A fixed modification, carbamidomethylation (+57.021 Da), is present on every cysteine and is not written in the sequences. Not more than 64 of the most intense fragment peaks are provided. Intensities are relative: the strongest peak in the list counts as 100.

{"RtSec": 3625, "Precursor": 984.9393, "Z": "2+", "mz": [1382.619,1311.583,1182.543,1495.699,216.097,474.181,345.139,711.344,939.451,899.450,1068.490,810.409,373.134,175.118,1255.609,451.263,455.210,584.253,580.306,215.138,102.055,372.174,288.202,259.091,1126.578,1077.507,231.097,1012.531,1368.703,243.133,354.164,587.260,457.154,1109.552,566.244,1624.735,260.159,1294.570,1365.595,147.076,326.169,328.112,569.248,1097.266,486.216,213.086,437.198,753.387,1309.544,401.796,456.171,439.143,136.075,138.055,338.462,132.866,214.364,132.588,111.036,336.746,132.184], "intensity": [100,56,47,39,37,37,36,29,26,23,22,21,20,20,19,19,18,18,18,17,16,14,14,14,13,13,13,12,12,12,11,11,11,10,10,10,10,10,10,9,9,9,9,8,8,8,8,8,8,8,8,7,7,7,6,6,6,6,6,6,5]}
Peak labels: 175.12 is y_1 +R; 288.20 is y_2 +L; 451.26 is y_3 +Y; 580.31 is y_4 +E; 711.34 is y_5 +M; 810.41 is y_6 +V; 939.45 is y_7 +E; 1068.49 is y_8 +E; 1182.54 is y_9 +N; 1311.58 is y_10 +E; 1382.62 is y_11 +A; 1495.70 is y_12 +L; 1624.74 is y_13 +E; 216.10 is b_2 +TN; 345.14 is b_3 +E; 474.18 is b_4 +E; 587.26 is b_5 +L; 1365.60 is y_11-NH3; 328.11 is b_3-NH3; 456.17 is b_4-H2O; 457.15 is b_4-NH3; 569.25 is b_5-H2O; 215.14 is int. EL-CO; 231.10 is int. EE-CO; 243.13 is int. EL; 259.09 is int. EE; 354.16 is int. EEL-H2O; 372.17 is int. EEL; 373.13 is int. NEE; 486.22 is int. NEEL; 102.06 is Imm-E; 136.08 is Imm-Y
ID: TNEELAENEEVMEYLR (confidence 0.90)
Modified residues: none
Formula: C82H129N21O33S
Precursor error: -7.2 ppm
Bond coverage: 14 of 15
Observed mass: 1967.864 Da

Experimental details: Source organism: Actinia fragacea. Recorded for this sample: extract: SDT buffer protein extract, trypsin digest. enzyme=trypsin. MS/MS acquired on Q Exactive HF.